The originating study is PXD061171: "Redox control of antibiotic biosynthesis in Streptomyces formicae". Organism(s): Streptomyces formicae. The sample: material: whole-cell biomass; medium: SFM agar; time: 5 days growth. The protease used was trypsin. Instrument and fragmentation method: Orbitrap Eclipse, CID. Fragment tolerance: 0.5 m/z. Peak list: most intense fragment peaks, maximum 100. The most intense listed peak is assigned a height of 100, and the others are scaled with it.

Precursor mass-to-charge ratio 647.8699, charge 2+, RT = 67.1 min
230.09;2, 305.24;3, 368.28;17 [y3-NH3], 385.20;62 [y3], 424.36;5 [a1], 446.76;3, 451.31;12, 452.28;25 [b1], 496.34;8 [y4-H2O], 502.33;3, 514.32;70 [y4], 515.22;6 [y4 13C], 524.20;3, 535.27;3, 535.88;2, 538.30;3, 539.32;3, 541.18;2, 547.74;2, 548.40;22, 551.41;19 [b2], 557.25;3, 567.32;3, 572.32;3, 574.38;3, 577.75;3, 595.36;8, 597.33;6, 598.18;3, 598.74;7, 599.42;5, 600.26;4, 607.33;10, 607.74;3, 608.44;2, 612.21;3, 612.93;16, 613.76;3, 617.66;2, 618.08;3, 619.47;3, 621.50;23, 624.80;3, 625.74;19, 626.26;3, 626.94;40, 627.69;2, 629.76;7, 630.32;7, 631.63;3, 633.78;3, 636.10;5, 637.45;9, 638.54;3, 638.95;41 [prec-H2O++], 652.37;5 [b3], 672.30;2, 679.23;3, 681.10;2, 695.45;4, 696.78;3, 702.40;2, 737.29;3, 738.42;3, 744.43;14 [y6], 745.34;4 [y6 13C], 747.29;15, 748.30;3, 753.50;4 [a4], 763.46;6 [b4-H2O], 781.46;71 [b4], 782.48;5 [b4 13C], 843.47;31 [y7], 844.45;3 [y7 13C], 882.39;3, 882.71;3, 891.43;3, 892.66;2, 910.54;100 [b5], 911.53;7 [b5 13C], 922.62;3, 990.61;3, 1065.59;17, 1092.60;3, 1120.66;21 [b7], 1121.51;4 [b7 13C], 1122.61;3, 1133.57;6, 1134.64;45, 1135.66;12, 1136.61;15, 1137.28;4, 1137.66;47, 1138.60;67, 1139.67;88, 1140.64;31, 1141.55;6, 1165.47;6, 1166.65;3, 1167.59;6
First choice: (+304.21)-FVTEEPLR, 99%
Error: -0.1 ppm | Bonds covered: 6 of 7 | Protein match: Catalase (KY5_1531c, A0A291Q4C0) | Protein positions: 348-355 | Organism: Streptomyces formicae | Observed mass: 1293.725 Da | Order not shown by the fragments: P6-L7